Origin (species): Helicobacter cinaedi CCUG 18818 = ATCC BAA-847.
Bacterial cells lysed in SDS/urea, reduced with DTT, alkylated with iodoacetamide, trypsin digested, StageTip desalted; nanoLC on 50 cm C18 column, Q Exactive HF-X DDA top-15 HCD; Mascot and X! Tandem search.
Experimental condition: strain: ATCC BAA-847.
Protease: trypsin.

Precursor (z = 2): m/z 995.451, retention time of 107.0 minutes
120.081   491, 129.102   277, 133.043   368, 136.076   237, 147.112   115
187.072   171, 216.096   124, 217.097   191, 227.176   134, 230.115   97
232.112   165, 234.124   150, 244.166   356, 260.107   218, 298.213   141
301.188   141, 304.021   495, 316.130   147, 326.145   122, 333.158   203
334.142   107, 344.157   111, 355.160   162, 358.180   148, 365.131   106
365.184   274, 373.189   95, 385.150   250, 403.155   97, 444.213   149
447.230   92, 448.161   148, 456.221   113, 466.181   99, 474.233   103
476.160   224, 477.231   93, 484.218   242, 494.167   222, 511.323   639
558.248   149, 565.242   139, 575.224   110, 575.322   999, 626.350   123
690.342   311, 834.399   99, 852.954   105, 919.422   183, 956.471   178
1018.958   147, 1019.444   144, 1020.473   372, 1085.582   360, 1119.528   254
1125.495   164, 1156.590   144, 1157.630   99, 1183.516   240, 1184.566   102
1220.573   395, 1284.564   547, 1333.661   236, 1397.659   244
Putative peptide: EGFC[Carbamidomethyl]VLTYTNDDPIM[Oxidation]AK (99%)
Molecular formula: C86H132N20O30S2
Monoisotopic mass: 1988.8860 Da
From protein: Thiazole synthase (thiG, A0AAI8QGZ0)
Location: 127-143
Fragment matches:
120.08 → imm. F
129.10 → y1-H2O
133.04 → imm. C(cam)
136.08 → imm. Y
147.11 → y1
187.07 → b2
301.19 → y3-CH4SO
316.13 → b3-H2O
334.14 → b3
358.18 → int(PIM[Oxidation])
365.18 → y3
373.19 → int(C[Carbamidomethyl]VL)
476.16 → b4-H2O
494.17 → b4
511.32 → y5-CH4SO
575.22 → b5-H2O
575.32 → y5
626.35 → y6-CH4SO
690.34 → y6
919.42 → y8
956.47 → y9-CH4SO
1020.47 → y9
1119.53 → y10-CH4SO
1183.52 → y10
1220.57 → y11-CH4SO
1284.56 → y11
1333.66 → y12-CH4SO
1397.66 → y12